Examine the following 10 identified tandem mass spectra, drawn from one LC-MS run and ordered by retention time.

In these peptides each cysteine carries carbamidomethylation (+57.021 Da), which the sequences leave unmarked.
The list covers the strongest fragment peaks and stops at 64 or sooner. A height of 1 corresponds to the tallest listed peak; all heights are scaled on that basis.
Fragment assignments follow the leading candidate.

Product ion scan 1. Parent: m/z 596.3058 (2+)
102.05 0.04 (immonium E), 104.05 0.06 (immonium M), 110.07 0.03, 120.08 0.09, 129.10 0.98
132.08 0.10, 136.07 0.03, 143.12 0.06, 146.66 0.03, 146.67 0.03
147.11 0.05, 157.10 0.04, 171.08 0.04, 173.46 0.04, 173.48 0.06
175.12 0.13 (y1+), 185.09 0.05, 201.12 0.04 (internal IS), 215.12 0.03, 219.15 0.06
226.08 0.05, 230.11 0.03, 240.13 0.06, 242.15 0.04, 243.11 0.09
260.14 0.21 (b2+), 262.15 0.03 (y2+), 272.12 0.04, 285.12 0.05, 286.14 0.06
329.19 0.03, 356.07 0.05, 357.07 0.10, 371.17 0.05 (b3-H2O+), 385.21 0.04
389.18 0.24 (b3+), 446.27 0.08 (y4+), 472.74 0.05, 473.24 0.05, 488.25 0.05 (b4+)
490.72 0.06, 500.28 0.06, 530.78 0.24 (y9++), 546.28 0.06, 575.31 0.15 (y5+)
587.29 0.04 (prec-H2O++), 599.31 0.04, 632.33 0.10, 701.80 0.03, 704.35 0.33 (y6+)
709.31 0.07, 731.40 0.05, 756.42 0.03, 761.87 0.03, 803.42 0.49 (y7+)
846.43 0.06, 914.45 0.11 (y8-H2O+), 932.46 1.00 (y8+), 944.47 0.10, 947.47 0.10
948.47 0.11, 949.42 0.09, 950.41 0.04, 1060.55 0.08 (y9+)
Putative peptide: MKEVEEAISR
Match probability: 0.99
Alternative assignments: n/a
Bond coverage: 8 of 9
Organism: Labeo rohita

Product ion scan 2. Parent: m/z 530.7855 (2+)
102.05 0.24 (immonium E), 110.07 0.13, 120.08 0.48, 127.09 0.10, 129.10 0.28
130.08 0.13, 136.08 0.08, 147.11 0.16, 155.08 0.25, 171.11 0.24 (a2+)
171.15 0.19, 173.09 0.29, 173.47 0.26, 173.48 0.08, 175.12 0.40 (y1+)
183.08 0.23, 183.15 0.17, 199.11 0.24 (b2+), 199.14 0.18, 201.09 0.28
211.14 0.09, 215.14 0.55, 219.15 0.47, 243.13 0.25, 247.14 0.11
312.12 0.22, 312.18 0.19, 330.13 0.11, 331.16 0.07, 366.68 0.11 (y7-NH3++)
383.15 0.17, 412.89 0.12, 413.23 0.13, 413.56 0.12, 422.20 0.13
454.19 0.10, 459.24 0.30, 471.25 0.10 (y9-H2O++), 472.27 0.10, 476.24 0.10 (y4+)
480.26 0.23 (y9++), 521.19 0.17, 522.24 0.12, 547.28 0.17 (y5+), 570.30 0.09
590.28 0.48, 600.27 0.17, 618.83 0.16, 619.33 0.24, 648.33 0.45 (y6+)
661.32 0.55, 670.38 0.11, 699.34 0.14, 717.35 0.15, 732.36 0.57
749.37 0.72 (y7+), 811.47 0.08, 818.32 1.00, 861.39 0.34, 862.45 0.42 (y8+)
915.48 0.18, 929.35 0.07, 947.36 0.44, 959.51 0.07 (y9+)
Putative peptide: TPLTTATAER
Match probability: 0.99
Alternative assignments: n/a
Bond coverage: 7 of 9
Probably co-isolated: EAEAAMFHR (2+), giving b2+ (201.09); b3+ (330.13); y3+ (459.24); y4+ (590.28); y5+ (661.32); y6+ (732.36); y7+ (861.39)

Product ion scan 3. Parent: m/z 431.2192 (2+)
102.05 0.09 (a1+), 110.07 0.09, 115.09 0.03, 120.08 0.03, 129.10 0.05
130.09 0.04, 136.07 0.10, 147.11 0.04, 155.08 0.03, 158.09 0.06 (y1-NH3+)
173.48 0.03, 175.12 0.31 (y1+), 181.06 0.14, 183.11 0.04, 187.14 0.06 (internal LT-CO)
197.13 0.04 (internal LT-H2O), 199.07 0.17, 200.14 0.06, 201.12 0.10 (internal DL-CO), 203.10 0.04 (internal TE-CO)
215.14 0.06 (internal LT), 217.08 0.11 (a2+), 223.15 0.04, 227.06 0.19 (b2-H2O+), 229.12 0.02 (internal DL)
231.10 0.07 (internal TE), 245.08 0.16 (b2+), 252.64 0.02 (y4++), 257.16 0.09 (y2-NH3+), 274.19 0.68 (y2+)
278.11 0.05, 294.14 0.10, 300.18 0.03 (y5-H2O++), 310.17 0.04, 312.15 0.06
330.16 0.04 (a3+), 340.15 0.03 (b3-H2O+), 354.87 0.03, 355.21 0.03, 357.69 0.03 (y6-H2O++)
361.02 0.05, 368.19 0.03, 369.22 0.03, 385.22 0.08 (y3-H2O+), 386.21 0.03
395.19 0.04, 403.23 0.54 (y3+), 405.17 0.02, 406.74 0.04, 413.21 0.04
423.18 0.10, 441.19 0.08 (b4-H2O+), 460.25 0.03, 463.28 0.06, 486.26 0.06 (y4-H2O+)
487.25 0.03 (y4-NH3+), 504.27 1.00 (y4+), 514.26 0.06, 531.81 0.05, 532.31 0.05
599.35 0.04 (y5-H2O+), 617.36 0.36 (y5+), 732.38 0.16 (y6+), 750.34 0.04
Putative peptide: EDLTEVR
Match probability: 0.99
Alternative assignments: n/a
Bond coverage: 6 of 6

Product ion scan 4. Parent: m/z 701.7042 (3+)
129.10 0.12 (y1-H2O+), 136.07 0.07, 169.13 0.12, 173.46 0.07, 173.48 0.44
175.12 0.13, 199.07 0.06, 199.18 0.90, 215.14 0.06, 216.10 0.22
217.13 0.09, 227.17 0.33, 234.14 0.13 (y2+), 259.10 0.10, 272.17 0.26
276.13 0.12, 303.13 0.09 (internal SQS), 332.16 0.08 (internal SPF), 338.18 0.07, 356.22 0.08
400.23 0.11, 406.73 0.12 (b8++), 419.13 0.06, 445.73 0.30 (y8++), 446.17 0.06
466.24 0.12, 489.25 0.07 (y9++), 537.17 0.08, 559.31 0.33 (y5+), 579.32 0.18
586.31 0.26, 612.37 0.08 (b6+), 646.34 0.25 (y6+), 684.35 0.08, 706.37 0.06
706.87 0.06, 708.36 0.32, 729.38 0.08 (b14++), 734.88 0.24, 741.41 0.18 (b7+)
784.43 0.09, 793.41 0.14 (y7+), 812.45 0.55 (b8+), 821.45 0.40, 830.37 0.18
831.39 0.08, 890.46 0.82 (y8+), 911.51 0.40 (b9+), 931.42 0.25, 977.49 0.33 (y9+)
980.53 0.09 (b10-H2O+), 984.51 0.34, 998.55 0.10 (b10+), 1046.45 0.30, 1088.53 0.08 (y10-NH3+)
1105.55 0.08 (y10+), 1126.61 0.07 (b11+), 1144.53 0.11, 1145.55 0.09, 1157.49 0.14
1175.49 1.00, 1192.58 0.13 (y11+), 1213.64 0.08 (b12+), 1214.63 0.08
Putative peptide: KPLSSVEAVSQSPFSPVESK
Match probability: 0.99
Alternative assignments: n/a
Bond coverage: 11 of 19
Organism: Labeo rohita

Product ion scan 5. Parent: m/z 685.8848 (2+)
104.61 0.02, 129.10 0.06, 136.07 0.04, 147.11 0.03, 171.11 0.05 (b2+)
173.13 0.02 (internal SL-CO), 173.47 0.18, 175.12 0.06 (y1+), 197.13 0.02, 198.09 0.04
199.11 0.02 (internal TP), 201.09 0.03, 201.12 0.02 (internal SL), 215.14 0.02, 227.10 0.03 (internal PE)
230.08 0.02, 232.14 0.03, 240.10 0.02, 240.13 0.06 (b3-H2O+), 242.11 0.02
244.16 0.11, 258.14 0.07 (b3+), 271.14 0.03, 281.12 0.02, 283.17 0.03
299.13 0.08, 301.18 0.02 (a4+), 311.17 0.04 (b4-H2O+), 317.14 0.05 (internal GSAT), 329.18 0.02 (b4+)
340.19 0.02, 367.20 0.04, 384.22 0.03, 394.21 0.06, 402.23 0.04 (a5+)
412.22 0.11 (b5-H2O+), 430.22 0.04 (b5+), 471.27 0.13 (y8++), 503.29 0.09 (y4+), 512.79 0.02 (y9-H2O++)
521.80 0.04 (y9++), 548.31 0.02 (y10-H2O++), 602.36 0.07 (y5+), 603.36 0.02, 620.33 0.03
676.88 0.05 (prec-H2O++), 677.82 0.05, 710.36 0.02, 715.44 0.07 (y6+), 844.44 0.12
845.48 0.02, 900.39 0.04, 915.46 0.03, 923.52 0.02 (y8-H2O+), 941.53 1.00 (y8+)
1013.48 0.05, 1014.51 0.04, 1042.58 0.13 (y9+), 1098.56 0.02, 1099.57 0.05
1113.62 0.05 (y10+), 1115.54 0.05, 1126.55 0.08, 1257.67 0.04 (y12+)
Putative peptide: LGSATPELVSLQR
Match probability: 0.99
Alternative assignments: n/a
Bond coverage: 9 of 12
Organism: Labeo rohita

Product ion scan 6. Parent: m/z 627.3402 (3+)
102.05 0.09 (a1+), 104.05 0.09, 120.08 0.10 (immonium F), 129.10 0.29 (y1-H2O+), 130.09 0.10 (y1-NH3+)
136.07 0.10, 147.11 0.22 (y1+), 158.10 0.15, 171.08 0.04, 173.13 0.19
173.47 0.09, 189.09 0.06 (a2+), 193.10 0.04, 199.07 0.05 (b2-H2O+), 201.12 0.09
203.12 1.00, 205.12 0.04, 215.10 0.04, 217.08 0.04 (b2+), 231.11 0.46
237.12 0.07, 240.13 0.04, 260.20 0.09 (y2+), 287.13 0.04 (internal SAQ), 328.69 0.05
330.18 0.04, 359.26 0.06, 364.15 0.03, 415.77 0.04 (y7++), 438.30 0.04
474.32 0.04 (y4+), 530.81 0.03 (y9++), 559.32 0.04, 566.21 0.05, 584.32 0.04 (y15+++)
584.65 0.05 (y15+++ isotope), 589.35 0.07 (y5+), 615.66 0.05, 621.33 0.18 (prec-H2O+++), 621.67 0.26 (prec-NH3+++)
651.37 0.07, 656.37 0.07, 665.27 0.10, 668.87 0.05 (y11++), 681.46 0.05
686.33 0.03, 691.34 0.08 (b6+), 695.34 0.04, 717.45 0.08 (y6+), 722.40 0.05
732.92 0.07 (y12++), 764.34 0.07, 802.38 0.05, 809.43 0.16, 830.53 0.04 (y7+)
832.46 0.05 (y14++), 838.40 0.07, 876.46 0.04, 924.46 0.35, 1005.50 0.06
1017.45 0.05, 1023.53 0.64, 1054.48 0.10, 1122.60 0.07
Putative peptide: ESAQKFETELKDITLK
Match probability: 0.99
Alternative assignments: n/a
Bond coverage: 12 of 15
Organism: Labeo rohita

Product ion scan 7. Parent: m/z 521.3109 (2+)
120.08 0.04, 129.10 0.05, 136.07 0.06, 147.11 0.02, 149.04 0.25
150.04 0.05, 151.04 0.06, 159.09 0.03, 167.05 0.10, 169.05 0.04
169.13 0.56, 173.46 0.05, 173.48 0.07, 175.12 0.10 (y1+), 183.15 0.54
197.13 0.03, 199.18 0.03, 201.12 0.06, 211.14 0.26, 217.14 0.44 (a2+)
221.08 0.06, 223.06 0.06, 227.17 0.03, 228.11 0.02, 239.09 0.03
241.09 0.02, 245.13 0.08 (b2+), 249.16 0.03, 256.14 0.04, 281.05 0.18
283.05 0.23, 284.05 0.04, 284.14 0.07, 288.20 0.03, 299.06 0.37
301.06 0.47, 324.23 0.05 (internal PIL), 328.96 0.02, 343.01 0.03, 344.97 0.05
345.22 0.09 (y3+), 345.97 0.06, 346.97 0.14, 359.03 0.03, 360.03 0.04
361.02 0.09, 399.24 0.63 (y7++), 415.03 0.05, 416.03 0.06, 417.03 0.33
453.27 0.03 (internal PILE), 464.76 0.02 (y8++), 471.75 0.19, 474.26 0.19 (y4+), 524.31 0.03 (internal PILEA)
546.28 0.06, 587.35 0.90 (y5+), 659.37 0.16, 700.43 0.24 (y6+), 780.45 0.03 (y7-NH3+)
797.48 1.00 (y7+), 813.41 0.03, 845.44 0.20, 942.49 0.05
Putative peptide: LMPILEAVR
Match probability: 0.99
Alternative assignments: n/a
Bond coverage: 7 of 8
Probably co-isolated: VPWLEEIR (2+), giving b2+ (197.13); y2+ (288.20); y4+ (546.28); y5+ (659.37); y6+ (845.44); y7+ (942.49)

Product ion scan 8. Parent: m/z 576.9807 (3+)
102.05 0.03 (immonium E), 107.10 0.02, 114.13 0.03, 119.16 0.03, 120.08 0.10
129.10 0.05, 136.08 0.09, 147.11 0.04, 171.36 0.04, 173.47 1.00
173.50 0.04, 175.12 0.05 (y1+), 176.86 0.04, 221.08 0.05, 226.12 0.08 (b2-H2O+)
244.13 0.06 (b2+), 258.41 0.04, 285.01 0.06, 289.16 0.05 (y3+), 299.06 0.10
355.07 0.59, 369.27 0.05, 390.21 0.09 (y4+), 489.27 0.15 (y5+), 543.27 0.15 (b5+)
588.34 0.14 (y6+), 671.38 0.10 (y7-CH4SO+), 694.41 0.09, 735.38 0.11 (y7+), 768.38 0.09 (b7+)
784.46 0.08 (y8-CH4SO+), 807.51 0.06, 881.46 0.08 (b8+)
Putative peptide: KDEGIPQILM(+15.99)VVTGGR
Match probability: 0.99
Alternative assignments: n/a
Bond coverage: 10 of 15

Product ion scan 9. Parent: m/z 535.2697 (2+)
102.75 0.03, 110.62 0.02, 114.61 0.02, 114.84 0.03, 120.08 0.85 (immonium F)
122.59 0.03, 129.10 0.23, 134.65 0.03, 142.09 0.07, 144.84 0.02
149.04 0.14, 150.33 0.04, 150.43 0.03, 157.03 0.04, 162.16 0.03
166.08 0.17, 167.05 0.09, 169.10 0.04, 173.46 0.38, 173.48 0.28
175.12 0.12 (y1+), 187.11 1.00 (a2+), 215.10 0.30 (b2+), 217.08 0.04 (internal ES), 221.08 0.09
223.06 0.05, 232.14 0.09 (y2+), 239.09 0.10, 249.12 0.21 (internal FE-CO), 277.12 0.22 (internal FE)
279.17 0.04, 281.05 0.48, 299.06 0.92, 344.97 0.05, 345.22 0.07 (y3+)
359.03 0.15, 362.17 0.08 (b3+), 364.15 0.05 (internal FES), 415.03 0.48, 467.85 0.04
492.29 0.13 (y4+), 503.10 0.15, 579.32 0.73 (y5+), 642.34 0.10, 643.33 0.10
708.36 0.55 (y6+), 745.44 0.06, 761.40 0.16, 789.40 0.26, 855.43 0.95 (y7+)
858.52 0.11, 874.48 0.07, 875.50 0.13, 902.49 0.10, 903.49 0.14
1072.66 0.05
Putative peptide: DVFESFLGR
Match probability: 0.99
Alternative assignments: n/a
Bond coverage: 7 of 8

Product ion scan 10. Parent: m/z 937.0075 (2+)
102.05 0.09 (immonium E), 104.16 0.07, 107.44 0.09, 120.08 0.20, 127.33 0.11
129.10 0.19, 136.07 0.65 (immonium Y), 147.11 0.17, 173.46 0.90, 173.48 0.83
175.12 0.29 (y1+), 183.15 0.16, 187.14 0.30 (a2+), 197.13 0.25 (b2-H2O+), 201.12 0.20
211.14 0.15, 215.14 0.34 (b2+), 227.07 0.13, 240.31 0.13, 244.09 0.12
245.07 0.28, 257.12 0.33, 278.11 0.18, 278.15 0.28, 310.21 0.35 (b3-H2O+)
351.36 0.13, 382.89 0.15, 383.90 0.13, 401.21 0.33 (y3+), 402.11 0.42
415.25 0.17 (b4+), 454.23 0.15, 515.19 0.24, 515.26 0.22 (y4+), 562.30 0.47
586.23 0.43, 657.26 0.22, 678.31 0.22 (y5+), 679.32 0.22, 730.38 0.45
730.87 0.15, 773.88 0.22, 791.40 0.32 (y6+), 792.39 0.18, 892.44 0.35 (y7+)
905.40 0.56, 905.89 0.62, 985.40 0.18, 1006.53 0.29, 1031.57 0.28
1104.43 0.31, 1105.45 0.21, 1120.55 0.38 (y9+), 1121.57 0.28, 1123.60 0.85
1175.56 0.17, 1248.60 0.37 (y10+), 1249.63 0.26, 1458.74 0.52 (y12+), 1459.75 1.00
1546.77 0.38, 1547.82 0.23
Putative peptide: ITISPLQDLTLYNPER
Match probability: 0.99
Alternative assignments: n/a
Bond coverage: 10 of 15

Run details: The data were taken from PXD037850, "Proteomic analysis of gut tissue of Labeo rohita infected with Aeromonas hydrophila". Taxon: Labeo rohita. Protein cleavage by trypsin. These are HCD spectra acquired on Orbitrap Fusion.